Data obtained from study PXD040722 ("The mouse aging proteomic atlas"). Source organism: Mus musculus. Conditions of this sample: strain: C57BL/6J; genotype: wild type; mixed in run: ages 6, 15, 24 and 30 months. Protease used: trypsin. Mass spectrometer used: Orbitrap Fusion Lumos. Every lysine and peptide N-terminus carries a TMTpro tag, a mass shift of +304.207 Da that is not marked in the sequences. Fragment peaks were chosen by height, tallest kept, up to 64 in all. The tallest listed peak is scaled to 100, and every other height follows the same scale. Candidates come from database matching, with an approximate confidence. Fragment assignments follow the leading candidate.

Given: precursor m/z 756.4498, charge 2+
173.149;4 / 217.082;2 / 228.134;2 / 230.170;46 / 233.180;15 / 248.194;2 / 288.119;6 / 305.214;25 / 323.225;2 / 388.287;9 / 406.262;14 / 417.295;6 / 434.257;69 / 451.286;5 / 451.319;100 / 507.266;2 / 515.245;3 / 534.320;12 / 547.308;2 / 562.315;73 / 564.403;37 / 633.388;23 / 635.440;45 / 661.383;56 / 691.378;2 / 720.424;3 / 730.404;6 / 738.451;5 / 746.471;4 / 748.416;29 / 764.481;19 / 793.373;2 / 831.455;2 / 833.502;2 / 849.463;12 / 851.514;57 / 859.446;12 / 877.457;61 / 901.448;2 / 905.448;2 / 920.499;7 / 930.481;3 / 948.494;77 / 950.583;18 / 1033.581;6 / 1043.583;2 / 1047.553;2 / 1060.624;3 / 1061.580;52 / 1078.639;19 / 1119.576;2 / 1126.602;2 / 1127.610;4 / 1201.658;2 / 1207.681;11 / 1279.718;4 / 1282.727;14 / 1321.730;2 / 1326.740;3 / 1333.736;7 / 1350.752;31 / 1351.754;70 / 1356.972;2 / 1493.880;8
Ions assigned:
451.32  y1 +K
564.40  y2 +I
635.44  y3 +A
764.48  y4 +E
851.51  y5 +S
950.58  y6 +V
1078.64  y7 +Q
434.26  b1 +E
562.32  b2 +Q
661.38  b3 +V
748.42  b4 +S
877.46  b5 +E
948.49  b6 +A
1061.58  b7 +I
746.47  y4-H2O
833.50  y5-H2O
1060.62  y7-H2O
730.40  b4-H2O
859.45  b5-H2O
930.48  b6-H2O
406.26  a1
534.32  a2
633.39  a3
720.42  a4
849.46  a5
920.50  a6
1033.58  a7
217.08  SE internal
228.13  QV internal
288.12  SEA internal
305.21  cleaved tag
Assignment: EQVSEAIK 0.99
Modifications: only the fixed ones
Formula: C54[13C]14H116N12[15N]4O21
Explained intensity: 75%
Bond coverage: 7 of 7
Taxon: Mus musculus